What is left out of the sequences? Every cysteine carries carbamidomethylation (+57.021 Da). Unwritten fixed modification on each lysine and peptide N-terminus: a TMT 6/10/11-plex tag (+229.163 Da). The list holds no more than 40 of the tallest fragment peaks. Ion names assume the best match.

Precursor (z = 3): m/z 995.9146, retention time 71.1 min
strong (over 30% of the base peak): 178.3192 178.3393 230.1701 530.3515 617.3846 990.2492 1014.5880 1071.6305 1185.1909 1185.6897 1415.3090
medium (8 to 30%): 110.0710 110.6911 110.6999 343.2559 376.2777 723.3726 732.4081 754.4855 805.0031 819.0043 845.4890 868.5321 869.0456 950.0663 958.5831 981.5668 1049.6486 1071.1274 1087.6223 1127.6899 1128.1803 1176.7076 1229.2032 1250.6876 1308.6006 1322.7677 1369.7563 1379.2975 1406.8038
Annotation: y1 376.2777; y3 530.3515; y4 617.3846; y5 732.4081; y6 845.4890; y7 958.5831; y8 1087.6223; y9 1250.6876; b1 343.2559; b5 1049.6486; b7²⁺ 754.4855; b8²⁺ 819.0043; b9²⁺ 868.5321; b10²⁺ 950.0663; b11²⁺ 1014.5880; b12²⁺ 1071.1274; b13²⁺ 1127.6899; b14²⁺ 1185.1909; precursor-NH3³⁺ 990.2492; tag ion 230.1701; b12²⁺ isotope 1071.6305; b14²⁺ isotope 1185.6897
Peptide matches:
* LYEGKTKEVYELLDSPGK	high
Modifications: only the fixed ones; Elemental formula: C126[13C]16H229N25[15N]4O39; Error: -0.9 ppm; Matched intensity: 66%; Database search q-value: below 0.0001; Order not fixed by the main ion series: Y2-K5, T6-K7, P16-G17

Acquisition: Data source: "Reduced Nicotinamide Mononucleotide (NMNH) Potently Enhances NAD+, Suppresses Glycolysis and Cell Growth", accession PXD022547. Sample source (organism): Homo sapiens. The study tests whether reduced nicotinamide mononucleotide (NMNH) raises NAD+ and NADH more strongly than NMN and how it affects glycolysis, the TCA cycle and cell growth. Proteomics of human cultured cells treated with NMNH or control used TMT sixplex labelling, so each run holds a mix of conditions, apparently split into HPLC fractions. Conditions of this sample: material: cultured cells. Proteolysis was carried out with trypsin. Instrument = Orbitrap Fusion Lumos; fragmentation = HCD.